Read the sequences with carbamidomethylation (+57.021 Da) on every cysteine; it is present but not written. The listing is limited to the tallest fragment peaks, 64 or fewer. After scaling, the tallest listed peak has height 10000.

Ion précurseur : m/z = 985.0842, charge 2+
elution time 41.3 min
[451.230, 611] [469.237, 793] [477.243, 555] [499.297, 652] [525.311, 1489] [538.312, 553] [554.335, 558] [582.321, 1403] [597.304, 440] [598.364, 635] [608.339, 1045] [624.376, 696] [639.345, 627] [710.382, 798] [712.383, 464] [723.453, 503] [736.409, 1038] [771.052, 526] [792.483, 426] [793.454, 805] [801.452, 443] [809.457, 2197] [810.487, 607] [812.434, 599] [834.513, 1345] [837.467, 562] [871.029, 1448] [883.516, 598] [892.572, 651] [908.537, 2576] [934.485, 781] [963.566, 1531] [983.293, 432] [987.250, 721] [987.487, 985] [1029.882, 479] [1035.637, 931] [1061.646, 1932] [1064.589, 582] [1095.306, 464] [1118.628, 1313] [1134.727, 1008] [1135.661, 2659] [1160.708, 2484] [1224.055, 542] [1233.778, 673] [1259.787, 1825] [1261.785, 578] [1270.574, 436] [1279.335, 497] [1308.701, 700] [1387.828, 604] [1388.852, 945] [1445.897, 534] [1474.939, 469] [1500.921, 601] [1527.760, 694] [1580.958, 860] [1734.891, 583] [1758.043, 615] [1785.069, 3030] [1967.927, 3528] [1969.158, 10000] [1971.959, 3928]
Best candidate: EKNPINIVLTIVLYPSR
Confidence: 0.90
Not ruled out: nothing close
Modified residues: none | Molecular formula: C91H153N23O25 | Matched intensity: 33% | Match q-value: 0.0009 | Protein match: Ankyrin repeat and SOCS box protein 17 (ASB17, Q8WXJ9) | Location: 175-191 | Observed mass: 1968.154 Da | Stretches of unproven order: E1-P4, N6-I7, L9-R17
Peak annotations: b4-H2O = 451.230, b4 = 469.237, a5 = 554.335, b5 = 582.321, b7 = 809.457, b8 = 908.537, y9 = 1061.646, y10 = 1160.708, y12 = 1387.828, y13 = 1500.921, y14-NH3 = 1580.958, parent = 1969.158

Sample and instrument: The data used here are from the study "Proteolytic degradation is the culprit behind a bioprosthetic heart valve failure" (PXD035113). The biological source of the sample is Homo sapiens. Cleaved with trypsin. Acquisition was done on maXis.